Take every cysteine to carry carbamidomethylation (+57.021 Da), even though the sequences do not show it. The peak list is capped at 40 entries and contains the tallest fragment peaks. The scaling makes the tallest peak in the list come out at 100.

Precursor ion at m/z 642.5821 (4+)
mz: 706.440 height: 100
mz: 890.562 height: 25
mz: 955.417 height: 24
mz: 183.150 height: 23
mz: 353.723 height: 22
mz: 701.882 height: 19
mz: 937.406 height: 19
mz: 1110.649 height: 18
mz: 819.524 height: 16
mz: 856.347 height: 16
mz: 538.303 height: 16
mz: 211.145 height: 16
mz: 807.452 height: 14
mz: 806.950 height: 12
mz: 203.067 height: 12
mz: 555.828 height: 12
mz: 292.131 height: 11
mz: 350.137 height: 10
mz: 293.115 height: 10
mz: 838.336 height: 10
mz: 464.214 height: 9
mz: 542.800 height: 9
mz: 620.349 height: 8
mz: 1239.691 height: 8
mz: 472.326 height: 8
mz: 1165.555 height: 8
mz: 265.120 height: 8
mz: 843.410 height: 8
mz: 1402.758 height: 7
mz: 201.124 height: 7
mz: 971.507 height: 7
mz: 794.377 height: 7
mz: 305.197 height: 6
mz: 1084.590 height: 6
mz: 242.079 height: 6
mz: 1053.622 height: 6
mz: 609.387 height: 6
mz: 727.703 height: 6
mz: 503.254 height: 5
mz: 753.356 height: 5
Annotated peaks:
183.150: int PI-CO
201.124: int TV
203.067: b(2)
211.145: int PI
242.079: b(3)-H2O
265.120: int YE-CO
292.131: int GYA
293.115: int YE
305.197: y(5)++
350.137: int YEG
353.723: y(6)++
472.326: y(4)
503.254: int PIYE
538.303: y(14)+++
555.828: y(10)++
609.387: y(5)
620.349: y(11)++
701.882: y(12)++
706.440: y(6)
806.950: y(14)++
807.452: y(14)++ isotope
819.524: y(7)
838.336: b(9)-H2O
856.347: b(9)
890.562: y(8)
937.406: b(10)-H2O
955.417: b(10)
1053.622: y(9)
1110.649: y(10)
1165.555: b(12)
1239.691: y(11)
1402.758: y(12)
Call: DSGDGVSHTVPIYEGYALPHAIIR (confidence 50%) or DSGDGVSHTVPIYEGYALPHAILR (confidence 50%)

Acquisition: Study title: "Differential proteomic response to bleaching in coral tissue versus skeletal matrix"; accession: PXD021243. The study compares how the proteome of coral tissue and skeletal matrix of Montipora capitata responds to thermal bleaching. Colonies were split into clonal halves kept at ambient (about 25 °C) or raised (about 30 °C) temperature. The runs deposited here are skeletal matrix samples from non-bleached corals. Experimental condition: organism: Montipora capitata; material: skeletal matrix; treatment: non-bleached. The protease used was trypsin. Peptides were fragmented with HCD and the spectra were recorded on Q Exactive.